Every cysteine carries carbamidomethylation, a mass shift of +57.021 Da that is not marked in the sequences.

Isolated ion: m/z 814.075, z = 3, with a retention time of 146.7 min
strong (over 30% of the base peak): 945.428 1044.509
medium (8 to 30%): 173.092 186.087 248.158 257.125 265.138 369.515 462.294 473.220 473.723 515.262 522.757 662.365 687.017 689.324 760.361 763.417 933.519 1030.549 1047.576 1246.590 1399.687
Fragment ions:
y2 248.16
y4 462.29
y6 662.37
y7 763.42
y9 933.52
y10 1047.58
b5 515.26
b7 689.32
b8 760.36
b10 945.43
b10²⁺ 473.22
b11 1044.51
b11²⁺ 522.76
b13 1246.59
y10-NH3 1030.55
internal TA 173.09
internal GQ 186.09
internal AGQ 257.13
b10²⁺ 13C 473.72
Match: RGETASSAGQVMAFNGLTAETLTK
Estimated confidence: confident
Competing matches: none close
Modified residues: none
Formula: C102H170N30O37S
Calculated mass: 2439.2064 Da
Observed mass: 2439.203 Da

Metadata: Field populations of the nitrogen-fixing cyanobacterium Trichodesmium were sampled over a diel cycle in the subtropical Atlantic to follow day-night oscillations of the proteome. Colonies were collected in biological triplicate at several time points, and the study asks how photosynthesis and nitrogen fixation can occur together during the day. The sample: organism: Trichodesmium; material: colonies of mixed morphology; setting: open ocean surface, subtropical Atlantic; extract: SDS protein extract, tryptic digest. Peptides were produced with trypsin as the protease. Mass spectrometer used: Q Exactive HF.